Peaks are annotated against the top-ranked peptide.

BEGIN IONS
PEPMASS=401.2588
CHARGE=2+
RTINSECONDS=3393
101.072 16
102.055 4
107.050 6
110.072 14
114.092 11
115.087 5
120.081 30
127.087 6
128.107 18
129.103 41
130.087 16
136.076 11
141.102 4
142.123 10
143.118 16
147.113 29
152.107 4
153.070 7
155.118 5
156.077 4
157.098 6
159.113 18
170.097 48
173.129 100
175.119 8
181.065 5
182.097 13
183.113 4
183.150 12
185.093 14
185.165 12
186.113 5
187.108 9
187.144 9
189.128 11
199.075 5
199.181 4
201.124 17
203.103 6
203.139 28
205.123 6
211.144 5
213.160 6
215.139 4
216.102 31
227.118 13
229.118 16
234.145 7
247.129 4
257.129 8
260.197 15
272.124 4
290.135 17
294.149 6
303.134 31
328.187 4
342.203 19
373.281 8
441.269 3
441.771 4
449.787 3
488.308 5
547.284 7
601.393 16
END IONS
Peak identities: 147.11 [y1 +K]; 260.20 [y2 +L]; 373.28 [y3 +L]; 488.31 [y4 +D]; 601.39 [y5 +L]; 201.12 [b2 +TV]; 129.10 [y1-H2O]; 130.09 [y1-NH3]; 183.11 [b2-H2O]; 173.13 [a2]; 328.19 [internal VLD]; 342.20 [internal LDL]; 441.27 [internal VLDL]
Putative peptide: TVLDLLK (confidence 98%)
Mods: none
Formula: C37H68N8O11
Precursor mass error: +2.9 ppm
Share of listed intensity explained: 33%
Bonds covered: 5 of 6
Measured neutral mass: 800.503 Da
Order not shown by the fragments: T1-V2

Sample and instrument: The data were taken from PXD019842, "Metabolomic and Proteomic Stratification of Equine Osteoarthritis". The sample comes from Equus caballus. Synovial fluid from horses with varying osteoarthritis severity was analysed by label-free proteomics, both native and after ProteoMiner depletion. The study aims to find protein markers that stratify osteoarthritis severity. Sample conditions: material: synovial fluid; extract: ProteoMiner depleted. Enzyme: trypsin. Run on Q Exactive.